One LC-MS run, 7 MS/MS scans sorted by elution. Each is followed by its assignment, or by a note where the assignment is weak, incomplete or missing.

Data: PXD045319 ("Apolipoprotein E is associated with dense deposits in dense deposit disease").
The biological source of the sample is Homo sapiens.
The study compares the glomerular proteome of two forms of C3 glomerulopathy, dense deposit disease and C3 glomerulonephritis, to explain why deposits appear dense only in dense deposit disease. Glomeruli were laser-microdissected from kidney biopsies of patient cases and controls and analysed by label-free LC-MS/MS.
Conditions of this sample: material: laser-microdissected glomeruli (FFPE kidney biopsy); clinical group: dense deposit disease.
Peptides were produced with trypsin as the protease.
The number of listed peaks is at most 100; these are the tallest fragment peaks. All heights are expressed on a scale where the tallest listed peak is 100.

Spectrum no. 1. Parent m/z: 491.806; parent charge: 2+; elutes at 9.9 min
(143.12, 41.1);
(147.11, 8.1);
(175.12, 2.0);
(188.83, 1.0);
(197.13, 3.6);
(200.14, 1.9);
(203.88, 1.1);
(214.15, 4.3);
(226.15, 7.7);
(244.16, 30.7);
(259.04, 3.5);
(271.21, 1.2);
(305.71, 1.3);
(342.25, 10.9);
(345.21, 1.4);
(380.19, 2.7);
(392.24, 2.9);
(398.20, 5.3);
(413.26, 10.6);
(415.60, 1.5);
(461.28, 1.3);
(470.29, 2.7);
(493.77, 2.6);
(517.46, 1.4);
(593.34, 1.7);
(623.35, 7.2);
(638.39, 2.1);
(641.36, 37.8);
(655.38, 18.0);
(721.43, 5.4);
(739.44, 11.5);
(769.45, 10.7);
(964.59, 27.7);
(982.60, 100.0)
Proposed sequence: AK[+14.0157]KPAGATPK - strong, 85% or anything else - very weak, 15%
Assigned peaks:
* 147.11 = y1
* 197.13 = b2-17
* 214.15 = b2
* 226.15 = y2-18
* 244.16 = y2
* 342.25 = b3
* 345.21 = y3
* 398.20 = internal PAGAT
* 623.35 = y7-18
* 638.39 = b7
* 641.36 = y7
* 721.43 = b8-18
* 739.44 = b8
* 769.45 = y8
* 982.60 = p

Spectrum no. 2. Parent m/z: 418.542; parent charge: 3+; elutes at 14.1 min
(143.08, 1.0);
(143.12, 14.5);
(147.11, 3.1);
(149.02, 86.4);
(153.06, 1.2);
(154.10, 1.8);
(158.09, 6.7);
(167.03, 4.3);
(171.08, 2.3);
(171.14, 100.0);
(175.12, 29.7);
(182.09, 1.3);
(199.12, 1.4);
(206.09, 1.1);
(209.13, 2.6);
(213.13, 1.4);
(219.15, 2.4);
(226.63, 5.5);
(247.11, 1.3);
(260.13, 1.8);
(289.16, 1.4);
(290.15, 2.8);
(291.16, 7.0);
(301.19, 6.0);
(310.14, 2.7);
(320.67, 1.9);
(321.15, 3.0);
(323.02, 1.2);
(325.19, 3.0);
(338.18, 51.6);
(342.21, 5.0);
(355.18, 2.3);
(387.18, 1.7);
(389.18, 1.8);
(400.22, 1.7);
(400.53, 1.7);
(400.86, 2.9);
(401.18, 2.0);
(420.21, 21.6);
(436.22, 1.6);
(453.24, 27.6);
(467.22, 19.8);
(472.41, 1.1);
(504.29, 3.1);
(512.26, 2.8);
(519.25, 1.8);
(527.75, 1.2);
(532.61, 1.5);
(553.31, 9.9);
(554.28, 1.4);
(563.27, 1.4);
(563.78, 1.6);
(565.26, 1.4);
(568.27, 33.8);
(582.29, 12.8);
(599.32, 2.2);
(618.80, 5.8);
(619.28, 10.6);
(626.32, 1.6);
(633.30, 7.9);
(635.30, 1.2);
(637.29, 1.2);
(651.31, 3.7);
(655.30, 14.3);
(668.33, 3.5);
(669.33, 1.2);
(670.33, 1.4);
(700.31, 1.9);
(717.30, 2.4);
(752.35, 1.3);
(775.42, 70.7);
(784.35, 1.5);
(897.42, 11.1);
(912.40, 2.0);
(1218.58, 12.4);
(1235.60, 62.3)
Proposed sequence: QAK[+14.0157]QESTEYR - strong, 90%
Assigned peaks:
* 158.09 = y1-17
* 175.12 = y1
* 182.09 = b2-18
* 226.63 = b4-18^2+
* 291.16 = b5-18^2+
* 321.15 = y2-17
* 325.19 = b3-17
* 338.18 = y2
* 342.21 = b3
* 400.22 = internal K[+14.0157]QE
* 453.24 = b4-17
* 467.22 = y3
* 519.25 = y8-17^2+
* 554.28 = y9-18^2+
* 563.27 = y9^2+
* 568.27 = y4
* 582.29 = b5-17
* 599.32 = b5
* 637.29 = y5-18
* 655.30 = y5
* 668.33 = b6-18
* 669.33 = b6-17
* 784.35 = y6
* 912.40 = y7

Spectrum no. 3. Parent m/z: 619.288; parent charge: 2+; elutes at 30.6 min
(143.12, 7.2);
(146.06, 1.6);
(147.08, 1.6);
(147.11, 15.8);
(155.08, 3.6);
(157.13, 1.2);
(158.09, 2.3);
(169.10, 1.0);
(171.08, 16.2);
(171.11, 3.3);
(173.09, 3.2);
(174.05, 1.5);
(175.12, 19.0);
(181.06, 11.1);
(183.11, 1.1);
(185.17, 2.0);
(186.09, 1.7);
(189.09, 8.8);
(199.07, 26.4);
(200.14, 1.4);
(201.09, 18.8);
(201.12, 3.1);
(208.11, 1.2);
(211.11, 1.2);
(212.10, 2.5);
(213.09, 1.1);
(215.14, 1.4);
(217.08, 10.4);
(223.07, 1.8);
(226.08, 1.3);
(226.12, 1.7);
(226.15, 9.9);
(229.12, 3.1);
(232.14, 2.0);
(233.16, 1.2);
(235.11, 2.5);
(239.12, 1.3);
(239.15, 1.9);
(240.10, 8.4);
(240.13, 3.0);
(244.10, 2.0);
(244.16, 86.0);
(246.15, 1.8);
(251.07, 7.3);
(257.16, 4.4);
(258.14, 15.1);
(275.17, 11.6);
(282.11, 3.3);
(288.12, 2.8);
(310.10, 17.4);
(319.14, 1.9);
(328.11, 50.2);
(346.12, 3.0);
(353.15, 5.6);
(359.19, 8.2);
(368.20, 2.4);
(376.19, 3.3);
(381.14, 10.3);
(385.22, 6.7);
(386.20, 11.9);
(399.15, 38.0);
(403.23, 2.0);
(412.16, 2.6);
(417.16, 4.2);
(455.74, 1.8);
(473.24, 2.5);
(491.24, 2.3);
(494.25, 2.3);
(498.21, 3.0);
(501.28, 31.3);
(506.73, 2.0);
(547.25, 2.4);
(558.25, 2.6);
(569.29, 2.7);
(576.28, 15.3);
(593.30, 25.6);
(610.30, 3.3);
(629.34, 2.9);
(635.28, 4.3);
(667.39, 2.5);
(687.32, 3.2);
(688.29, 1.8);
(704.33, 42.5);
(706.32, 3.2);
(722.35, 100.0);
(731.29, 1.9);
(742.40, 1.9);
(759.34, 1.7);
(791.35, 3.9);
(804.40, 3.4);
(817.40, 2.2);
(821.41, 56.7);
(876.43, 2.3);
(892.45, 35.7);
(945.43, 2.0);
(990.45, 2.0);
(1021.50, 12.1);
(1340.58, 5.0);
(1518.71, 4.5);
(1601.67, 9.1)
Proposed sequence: ESEAVEW[+3.9949]QQK - strong, 90%
Assigned peaks:
* 143.12 = internal AV-28
* 147.11 = y1
* 171.11 = internal AV
* 173.09 = internal EA-28
* 189.09 = a2
* 199.07 = b2-18
* 201.09 = internal EA
* 201.12 = internal VE-28
* 211.11 = internal VE-18
* 217.08 = b2
* 229.12 = internal VE
* 257.16 = y2-18
* 258.14 = y2-17
* 275.17 = y2
* 288.12 = internal SEA
* 319.14 = internal W[+3.9949]Q
* 328.11 = b3-18
* 346.12 = b3
* 385.22 = y3-18
* 386.20 = y3-17
* 399.15 = b4-18
* 403.23 = y3
* 417.16 = b4
* 547.25 = internal VEW[+3.9949]Q
* 576.28 = y4-17
* 593.30 = y4
* 704.33 = y5-18
* 722.35 = y5
* 804.40 = y6-17
* 821.41 = y6
* 892.45 = y7
* 1021.50 = y8

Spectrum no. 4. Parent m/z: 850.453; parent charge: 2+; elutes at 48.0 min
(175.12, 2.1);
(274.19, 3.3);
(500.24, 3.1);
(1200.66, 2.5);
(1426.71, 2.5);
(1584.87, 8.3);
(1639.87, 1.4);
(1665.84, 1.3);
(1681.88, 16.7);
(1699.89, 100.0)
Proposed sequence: DRLDEVK[+14.0157]EQVAEVR - very weak, 25% or DRLDEVKE[+14.0157]QVAEVR - very weak, 5% or DRLDEVKEQVAE[+14.0157]VR - very weak, 5% or anything else - moderate, 65%
The peaks do not settle the modification site.
Assigned peaks under the best match:
* 175.12 = y1
* 274.19 = y2
* 500.24 = b4
* 1200.66 = y10
* 1426.71 = b12
* 1584.87 = y13
* 1699.89 = p

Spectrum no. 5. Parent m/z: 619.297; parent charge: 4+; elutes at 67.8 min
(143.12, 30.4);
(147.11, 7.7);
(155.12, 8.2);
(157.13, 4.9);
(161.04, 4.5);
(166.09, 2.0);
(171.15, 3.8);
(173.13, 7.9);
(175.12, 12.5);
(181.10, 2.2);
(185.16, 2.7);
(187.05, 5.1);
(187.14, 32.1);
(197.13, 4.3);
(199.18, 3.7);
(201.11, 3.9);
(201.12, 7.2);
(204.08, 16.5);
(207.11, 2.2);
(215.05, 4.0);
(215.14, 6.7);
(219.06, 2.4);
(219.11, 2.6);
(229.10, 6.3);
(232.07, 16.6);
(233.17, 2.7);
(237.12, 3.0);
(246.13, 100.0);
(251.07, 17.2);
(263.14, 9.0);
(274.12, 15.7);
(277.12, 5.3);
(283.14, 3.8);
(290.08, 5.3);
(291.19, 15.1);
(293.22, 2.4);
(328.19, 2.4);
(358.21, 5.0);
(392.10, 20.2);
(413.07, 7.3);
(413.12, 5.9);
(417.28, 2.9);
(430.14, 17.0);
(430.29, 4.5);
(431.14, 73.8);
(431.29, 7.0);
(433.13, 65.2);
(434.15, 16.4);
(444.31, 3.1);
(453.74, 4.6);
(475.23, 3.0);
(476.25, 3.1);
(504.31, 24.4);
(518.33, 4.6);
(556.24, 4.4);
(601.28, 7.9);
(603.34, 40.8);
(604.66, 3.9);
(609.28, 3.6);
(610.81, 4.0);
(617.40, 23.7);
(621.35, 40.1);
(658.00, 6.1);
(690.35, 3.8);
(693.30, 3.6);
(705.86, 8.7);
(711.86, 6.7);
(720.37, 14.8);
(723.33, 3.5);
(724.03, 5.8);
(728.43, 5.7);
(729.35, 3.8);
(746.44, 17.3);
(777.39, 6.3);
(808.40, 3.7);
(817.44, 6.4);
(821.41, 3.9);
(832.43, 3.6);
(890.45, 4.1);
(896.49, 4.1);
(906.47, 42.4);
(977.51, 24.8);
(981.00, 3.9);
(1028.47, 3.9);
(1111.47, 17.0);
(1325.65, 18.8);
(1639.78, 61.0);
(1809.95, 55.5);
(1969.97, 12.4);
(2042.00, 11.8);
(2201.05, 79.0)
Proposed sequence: C[+57.0215]LC[+57.0215]AC[+57.0215]PFK[+14.0157]FEGIAC[+57.0215]EISK[+14.0157]QK - weak, 60% or C[+57.0215]LC[+57.0215]AC[+57.0215]PFKFE[+14.0157]GIAC[+57.0215]EISK[+14.0157]QK - very weak, 15% or C[+57.0215]LC[+57.0215]AC[+57.0215]PFK[+14.0157]FEGIAC[+57.0215]EISKQK[+14.0157] - very weak, 5% or anything else - very weak, 20%
The peaks do not settle the modification site.
Assigned peaks under the best match:
* 147.11 = y1
* 246.13 = a2
* 274.12 = b2
* 358.21 = internal SK[+14.0157]Q
* 392.10 = internal C[+57.0215]AC[+57.0215]
* 417.28 = y3
* 434.15 = b3
* 453.74 = y7^2+
* 476.25 = internal K[+14.0157]FEG
* 504.31 = y4
* 617.40 = y5
* 720.37 = internal PFK[+14.0157]FEG
* 728.43 = y6-18
* 746.44 = y6
* 906.47 = y7
* 977.51 = y8
* 1809.95 = y15
* 1969.97 = y16
* 2201.05 = y18

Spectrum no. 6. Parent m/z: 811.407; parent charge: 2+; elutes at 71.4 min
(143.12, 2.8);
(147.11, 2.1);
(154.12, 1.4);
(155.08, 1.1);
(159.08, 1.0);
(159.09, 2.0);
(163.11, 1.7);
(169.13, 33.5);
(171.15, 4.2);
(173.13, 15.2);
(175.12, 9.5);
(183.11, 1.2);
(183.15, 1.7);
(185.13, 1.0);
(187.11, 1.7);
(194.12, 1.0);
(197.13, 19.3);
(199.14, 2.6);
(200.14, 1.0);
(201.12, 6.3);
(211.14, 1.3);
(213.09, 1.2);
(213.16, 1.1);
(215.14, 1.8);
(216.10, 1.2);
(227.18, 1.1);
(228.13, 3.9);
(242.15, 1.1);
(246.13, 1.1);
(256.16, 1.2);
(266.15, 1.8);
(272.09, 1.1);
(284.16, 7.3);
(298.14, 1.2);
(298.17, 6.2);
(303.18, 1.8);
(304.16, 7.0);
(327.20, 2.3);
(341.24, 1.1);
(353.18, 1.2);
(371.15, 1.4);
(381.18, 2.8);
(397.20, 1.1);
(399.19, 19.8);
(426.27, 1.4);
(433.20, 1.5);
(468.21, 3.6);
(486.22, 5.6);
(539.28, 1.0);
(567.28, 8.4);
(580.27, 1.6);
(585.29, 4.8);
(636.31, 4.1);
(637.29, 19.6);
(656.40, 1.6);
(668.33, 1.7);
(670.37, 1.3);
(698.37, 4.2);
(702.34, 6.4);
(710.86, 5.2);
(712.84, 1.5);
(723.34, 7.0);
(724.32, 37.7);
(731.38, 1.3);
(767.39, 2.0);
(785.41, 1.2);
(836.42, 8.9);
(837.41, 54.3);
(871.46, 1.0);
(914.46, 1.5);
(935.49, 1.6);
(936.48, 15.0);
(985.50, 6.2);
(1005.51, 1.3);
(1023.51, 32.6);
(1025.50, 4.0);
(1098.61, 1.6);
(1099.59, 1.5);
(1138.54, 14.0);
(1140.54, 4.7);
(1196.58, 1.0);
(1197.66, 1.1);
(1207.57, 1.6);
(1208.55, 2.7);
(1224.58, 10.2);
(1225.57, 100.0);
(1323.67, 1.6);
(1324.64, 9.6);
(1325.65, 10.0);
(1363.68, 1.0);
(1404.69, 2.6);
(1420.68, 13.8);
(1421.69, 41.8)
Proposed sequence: SLPVSDSVLSGFEQ[+0.9840]R - very strong, 98%
Assigned peaks:
* 169.13 = internal PV-28
* 173.13 = a2
* 175.12 = y1
* 183.11 = b2-18
* 183.15 = internal LP-28
* 187.11 = internal VS
* 197.13 = internal PV
* 201.12 = b2
* 211.14 = internal LP
* 213.16 = internal VL
* 266.15 = internal PVS-18
* 284.16 = internal PVS
* 298.17 = b3
* 304.16 = y2
* 399.19 = internal PVSD
* 433.20 = y3
* 486.22 = internal PVSDS
* 580.27 = y4
* 585.29 = internal PVSDSV
* 637.29 = y5
* 668.33 = b7-18
* 702.34 = y13-18^2+
* 724.32 = y6
* 767.39 = b8-18
* 785.41 = b8
* 837.41 = y7
* 936.48 = y8
* 985.50 = b10
* 1005.51 = y9-18
* 1023.51 = y9
* 1138.54 = y10
* 1207.57 = y11-18
* 1208.55 = y11-17
* 1225.57 = y11
* 1324.64 = y12
* 1421.69 = y13

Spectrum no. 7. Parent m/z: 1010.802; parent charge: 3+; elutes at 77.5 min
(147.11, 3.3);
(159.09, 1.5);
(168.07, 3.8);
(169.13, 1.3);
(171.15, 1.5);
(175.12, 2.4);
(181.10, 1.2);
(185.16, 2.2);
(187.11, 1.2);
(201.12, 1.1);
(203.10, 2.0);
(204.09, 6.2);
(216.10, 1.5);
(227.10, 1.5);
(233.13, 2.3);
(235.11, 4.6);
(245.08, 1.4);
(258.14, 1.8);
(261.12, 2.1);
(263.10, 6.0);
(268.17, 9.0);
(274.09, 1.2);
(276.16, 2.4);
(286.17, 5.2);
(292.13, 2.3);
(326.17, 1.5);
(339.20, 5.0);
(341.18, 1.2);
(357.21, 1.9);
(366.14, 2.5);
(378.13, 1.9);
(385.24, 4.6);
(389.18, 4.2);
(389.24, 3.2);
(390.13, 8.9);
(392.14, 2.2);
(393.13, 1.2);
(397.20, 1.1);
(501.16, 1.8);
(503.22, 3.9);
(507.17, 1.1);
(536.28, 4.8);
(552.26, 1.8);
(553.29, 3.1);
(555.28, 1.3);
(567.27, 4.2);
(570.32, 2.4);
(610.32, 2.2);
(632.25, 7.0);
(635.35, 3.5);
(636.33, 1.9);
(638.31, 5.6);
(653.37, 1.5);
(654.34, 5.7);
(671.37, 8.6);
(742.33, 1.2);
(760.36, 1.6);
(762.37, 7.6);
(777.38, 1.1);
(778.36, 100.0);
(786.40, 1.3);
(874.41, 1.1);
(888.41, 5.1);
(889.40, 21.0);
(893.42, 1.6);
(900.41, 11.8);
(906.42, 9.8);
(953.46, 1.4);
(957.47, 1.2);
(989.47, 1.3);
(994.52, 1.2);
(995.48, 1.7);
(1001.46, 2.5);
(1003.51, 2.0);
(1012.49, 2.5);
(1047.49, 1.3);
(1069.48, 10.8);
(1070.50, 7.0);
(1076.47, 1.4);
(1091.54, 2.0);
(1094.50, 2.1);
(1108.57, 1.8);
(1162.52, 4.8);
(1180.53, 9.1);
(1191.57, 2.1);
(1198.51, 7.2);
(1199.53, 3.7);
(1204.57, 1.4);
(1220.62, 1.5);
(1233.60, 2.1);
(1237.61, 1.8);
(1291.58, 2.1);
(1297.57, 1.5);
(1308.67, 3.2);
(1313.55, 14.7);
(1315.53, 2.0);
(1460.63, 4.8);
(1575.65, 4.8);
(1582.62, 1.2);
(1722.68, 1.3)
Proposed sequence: VSVVANTPSGPVEAFDFDEYQPEM[+31.9898]LEK - strong, 90%
Assigned peaks:
* 147.11 = y1
* 187.11 = b2
* 216.10 = internal NT
* 227.10 = internal PE
* 235.11 = internal FD-28
* 245.08 = internal DE
* 258.14 = y2-18
* 263.10 = internal FD
* 268.17 = b3-18
* 276.16 = y2
* 286.17 = b3
* 292.13 = internal YQ
* 326.17 = internal PVE
* 341.18 = internal SGPV
* 357.21 = internal SVVA
* 378.13 = internal DFD
* 385.24 = b4
* 389.18 = internal YQP
* 389.24 = y3
* 390.13 = internal PEM[+31.9898]
* 392.14 = internal FDE
* 397.20 = internal PVEA
* 503.22 = internal PEM[+31.9898]L
* 507.17 = internal DFDE
* 552.26 = y4
* 553.29 = b6-17
* 567.27 = internal PSGPVE
* 570.32 = b6
* 632.25 = internal PEM[+31.9898]LE
* 653.37 = b7-18
* 654.34 = b7-17
* 671.37 = b7
* 760.36 = y6-18
* 778.36 = y6
* 888.41 = y7-18
* 889.40 = y7-17
* 906.42 = y7
* 1069.48 = y8
* 1180.53 = y20^2+
* 1198.51 = y9
* 1220.62 = b13-17
* 1308.67 = b14
* 1313.55 = y10
* 1460.63 = y11
* 1575.65 = y12